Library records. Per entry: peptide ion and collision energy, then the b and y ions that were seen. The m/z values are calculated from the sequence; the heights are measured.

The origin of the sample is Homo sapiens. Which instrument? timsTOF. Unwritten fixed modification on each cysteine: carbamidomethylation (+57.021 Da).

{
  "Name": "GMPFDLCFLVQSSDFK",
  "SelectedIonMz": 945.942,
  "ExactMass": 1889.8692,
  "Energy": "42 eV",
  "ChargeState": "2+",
  "Mz": [294.181,409.208,496.240,548.217,583.272,661.301,711.331,810.399,821.332,923.483,968.400,1070.552,1081.484,1180.553,1230.582,1343.666,1458.693,1605.762],
  "y": [56,93,50,47,79,41,40,100,27,45,80,37,27,29,82,24,27,47],
  "ion": ["y2","y3","y4","b5","y5","b6","y6","y7","b7","y8","b8","y9","b9","b10","y10","y11","y12","y13"]
}

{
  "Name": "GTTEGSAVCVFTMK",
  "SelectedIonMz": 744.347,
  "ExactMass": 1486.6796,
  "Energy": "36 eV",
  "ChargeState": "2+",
  "Mz": [278.153,379.201,526.269,625.338,785.368,884.437,955.474,1042.506,1099.527,1109.493,1228.570],
  "y": [40,92,87,100,77,44,73,62,36,49,43],
  "ion": ["y2","y3","y4","y5","y6","y7","y8","y9","y10","b11","y11"]
}

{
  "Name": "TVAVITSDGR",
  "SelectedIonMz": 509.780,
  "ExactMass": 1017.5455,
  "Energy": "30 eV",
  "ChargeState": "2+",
  "Mz": [201.123,232.140,272.160,347.167,371.229,434.199,484.313,535.247,585.361,648.331,672.393,747.400,818.437,917.505],
  "y": [22,18,36,26,23,29,20,97,17,100,20,79,74,16],
  "ion": ["b2","y2","b3","y3","b4","y4","b5","y5","b6","y6","b7","y7","y8","y9"]
}

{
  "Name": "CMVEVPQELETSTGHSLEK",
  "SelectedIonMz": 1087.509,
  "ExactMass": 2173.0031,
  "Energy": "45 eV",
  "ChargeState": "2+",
  "Mz": [476.271,520.189,619.258,670.352,771.400,959.479,973.412,1086.496,1088.522,1555.760],
  "y": [47,45,100,49,51,28,32,54,88,46],
  "ion": ["y4","b4","b5","y6","y7","y9","b8","b9","y10","y14"]
}

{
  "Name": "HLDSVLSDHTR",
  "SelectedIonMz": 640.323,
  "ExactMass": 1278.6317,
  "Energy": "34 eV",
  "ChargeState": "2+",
  "Mz": [251.150,366.177,413.226,453.209,528.253,552.278,615.284,728.369,752.394,827.437,867.421,914.469,1029.496,1105.527,1142.580],
  "y": [77,74,52,60,43,47,36,80,59,39,92,55,100,38,77],
  "ion": ["b2","b3","y3","b4","y4","b5","y5","y6","b7","y7","b8","y8","y9","b10","y10"]
}

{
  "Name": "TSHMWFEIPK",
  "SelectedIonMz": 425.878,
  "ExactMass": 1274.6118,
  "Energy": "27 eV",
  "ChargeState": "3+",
  "Mz": [244.166,326.146,357.250,457.186,486.292,544.273,633.361,643.266],
  "y": [92,67,100,70,65,84,71,57],
  "ion": ["y2","b3","y3","b4","y4","y8++","y5","b5"]
}

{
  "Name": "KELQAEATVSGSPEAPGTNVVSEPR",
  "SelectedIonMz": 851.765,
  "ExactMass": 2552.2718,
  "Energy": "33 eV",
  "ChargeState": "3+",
  "Mz": [272.172,371.229,401.214,488.246,499.287,528.278,529.280,557.791,563.796,570.325,587.315,601.307,676.844,686.383,699.367,714.354,720.360,749.873,770.404,800.426,892.445,958.495,970.520,1028.003,1033.524,1055.548,1057.552,1114.574,1126.585,1141.561,1201.606,1352.680,1496.734,1498.738,1583.766],
  "y": [51,22,48,28,14,41,47,41,32,25,24,62,63,30,30,48,55,42,62,24,30,20,23,49,46,100,28,37,31,33,28,24,23,52,19],
  "ion": ["y2","b3","y3","y4","b4","y10++","b10++","b11++","y11++","b5","y5","b12++","y13++","y6","b6","b14++","y14++","b15++","b7","y7","y18++","y9","b9","y21++","b21++","y10","b10","b11","y11","b23++","b12","y13","y15","b15","y16"]
}

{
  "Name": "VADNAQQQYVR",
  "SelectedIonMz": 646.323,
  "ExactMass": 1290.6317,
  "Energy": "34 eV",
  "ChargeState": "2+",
  "Mz": [286.140,437.251,471.220,565.309,599.278,693.368,727.337,821.426,855.396,892.464,1006.506,1018.459,1117.527,1121.533,1192.571],
  "y": [60,100,32,41,55,61,16,60,24,48,24,32,14,59,40],
  "ion": ["b3","y3","b5","y4","b6","y5","b7","y6","b8","y7","y8","b9","b10","y9","y10"]
}

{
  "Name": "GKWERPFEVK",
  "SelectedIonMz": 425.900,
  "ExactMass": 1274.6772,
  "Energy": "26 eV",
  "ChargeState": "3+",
  "Mz": [246.181,329.177,452.748,515.759,545.788,619.345,657.347,904.489,1030.510],
  "y": [72,100,82,78,96,63,21,19,26],
  "ion": ["y2","b5++","y7++","b8++","y8++","y5","b5","y7","b8"]
}

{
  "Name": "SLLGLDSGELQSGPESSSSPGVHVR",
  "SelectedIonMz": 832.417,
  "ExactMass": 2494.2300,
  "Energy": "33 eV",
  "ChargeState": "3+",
  "Mz": [201.123,314.207,332.698,371.229,376.214,411.246,484.313,506.762,567.336,599.340,619.810,648.321,664.389,686.372,691.837,743.393,751.421,755.866,812.408,838.453,872.436,876.929,905.440,948.956,985.520,1006.469,1012.517,1063.011,1091.522,1111.532,1113.579,1148.064,1200.611,1238.612,1382.666],
  "y": [59,84,65,59,79,40,74,19,60,76,32,56,36,67,72,60,27,66,73,44,28,39,29,55,39,99,54,44,100,62,34,76,34,75,22],
  "ion": ["b2","b3","y6++","b4","y7++","y3","b5","y10++","y5","b6","y12++","y13++","y6","b7","y14++","b8","y7","y15++","y16++","y8","b9","y17++","y18++","y19++","b10","y20++","y10","y21++","y22++","b23++","b11","y23++","b12","y12","y14"]
}

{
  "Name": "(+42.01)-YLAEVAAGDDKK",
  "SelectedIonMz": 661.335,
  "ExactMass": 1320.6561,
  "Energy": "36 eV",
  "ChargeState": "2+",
  "Mz": [275.208,319.165,390.202,390.235,505.262,519.245,562.283,618.313,633.320,689.350,704.357,760.388,803.426,932.436,932.468,1003.505,1047.463,1116.589],
  "y": [28,39,20,9,19,100,38,30,33,9,62,34,48,24,11,38,13,14],
  "ion": ["y2","b2","b3","y3","y4","b4","y5","b5","y6","b6","y7","b7","y8","b9","y9","y10","b10","y11"]
}

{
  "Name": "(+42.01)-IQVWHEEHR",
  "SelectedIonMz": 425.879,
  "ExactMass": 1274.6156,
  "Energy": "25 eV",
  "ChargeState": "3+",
  "Mz": [284.160,312.178,354.165,383.229,441.220,447.204,496.738,560.768,570.263,706.367,707.322,835.410,893.401],
  "y": [32,68,60,29,50,95,43,64,100,39,54,18,39],
  "ion": ["b2","y2","y5++","b3","y3","y6++","y7++","y8++","y4","b5","y5","b6","y6"]
}